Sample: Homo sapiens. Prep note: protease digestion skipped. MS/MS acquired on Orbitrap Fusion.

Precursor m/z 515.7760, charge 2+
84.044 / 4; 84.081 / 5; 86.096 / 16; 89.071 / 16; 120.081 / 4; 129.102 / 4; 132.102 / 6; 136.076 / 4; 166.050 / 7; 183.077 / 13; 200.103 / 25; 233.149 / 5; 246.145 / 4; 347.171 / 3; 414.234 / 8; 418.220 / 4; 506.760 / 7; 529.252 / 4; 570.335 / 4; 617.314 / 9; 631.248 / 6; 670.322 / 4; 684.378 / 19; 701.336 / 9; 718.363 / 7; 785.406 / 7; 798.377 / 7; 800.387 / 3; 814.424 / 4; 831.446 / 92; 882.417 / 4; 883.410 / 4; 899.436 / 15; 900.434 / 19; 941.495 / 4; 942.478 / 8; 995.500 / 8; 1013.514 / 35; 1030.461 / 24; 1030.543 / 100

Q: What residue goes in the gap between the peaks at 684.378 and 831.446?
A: The peaks are 147.068 apart, matching phenylalanine (F) with residue mass 147.068.

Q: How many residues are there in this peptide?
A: Residues: 9.

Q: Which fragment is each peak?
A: 84.044: Q-NH3 immonium, 86.096: L/I immonium, 120.081: F immonium, 132.102: y1+, 183.077: b2-NH3+, 200.103: b2+, 246.145: y2+, 347.171: b3+, 414.234: y4+, 418.220: FNR internal, 570.335: y5+, 617.314: b5+, 684.378: y6+, 785.406: b7+, 814.424: y7-NH3+, 831.446: y7+, 882.417: b8-NH3+, 942.478: y8-NH3+, 1030.543: prec+

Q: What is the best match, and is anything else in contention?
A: AQFNRPANL (0.99)